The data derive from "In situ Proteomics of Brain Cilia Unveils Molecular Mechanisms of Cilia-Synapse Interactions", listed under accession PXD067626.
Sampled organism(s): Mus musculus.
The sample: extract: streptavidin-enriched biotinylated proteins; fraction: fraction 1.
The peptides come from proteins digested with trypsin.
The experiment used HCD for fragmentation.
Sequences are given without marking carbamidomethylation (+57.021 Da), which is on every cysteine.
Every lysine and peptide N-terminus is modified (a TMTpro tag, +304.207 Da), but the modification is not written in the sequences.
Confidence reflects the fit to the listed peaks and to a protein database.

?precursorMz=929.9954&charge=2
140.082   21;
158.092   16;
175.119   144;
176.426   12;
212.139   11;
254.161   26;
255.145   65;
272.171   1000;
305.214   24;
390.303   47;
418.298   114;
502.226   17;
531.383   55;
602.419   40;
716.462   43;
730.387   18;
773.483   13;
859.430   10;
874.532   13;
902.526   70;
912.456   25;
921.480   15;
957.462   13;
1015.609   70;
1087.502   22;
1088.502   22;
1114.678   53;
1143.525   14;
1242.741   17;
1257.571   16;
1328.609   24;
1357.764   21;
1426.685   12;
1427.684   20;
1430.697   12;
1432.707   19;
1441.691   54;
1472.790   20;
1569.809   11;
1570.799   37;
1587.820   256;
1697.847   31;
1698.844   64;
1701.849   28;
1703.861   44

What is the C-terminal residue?
R = arginine.

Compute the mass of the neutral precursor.
M = (m/z − 1.00728) × 2 = 1857.976 Da.

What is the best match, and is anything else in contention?
ILANGEIVQDDDPR
Posterior probability: 99%

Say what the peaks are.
{"y1": 175.119, "y2": 272.171, "y4": 502.226, "y8": 957.462, "y10": 1143.525, "y11": 1257.571, "y12": 1328.609, "y13": 1441.691, "b1": 418.298, "b2": 531.383, "b3": 602.419, "b4": 716.462, "b5": 773.483, "b6": 902.526, "b7": 1015.609, "b8": 1114.678, "b9": 1242.741, "b10": 1357.764, "b11": 1472.790, "b12": 1587.820, "y1-NH3": 158.092, "y2-H2O": 254.161, "y2-NH3": 255.145, "b12-H2O": 1569.809, "b12-NH3": 1570.799, "a1": 390.303, "a6": 874.532, "p-NH3 2+": 921.480, "whole tag": 305.214}